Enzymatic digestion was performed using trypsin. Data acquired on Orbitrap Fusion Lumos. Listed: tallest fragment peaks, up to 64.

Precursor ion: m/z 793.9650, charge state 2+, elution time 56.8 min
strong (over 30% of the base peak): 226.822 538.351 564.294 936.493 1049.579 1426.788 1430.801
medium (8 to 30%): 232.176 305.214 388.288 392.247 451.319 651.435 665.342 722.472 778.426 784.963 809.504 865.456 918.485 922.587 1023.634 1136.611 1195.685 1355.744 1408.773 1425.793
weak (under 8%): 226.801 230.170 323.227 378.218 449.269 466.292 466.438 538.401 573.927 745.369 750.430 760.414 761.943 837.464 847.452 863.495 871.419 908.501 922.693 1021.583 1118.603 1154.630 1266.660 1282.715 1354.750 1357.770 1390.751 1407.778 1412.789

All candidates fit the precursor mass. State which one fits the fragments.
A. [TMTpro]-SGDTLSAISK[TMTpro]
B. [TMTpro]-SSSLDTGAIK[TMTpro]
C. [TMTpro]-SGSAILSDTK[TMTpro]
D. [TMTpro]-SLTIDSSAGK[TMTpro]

Best fit: A
In terms of matched b and y ions, the counts are 17 for A, 4 for B, 5 for C and 4 for D.

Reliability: confident
Labelled peaks:
305.21 tag ion
392.25 b1
449.27 b2
451.32 y1
538.35 y2
564.29 b3
651.44 y3
665.34 b4
722.47 y4
750.43 a5
760.41 b5-H2O
778.43 b5
784.96 p-H2O++
809.50 y5
837.46 a6
847.45 b6-H2O
865.46 b6
908.50 a7
918.49 b7-H2O
922.59 y6
936.49 b7
1021.58 a8
1023.63 y7
1049.58 b8
1118.60 b9-H2O
1136.61 b9
1195.69 y9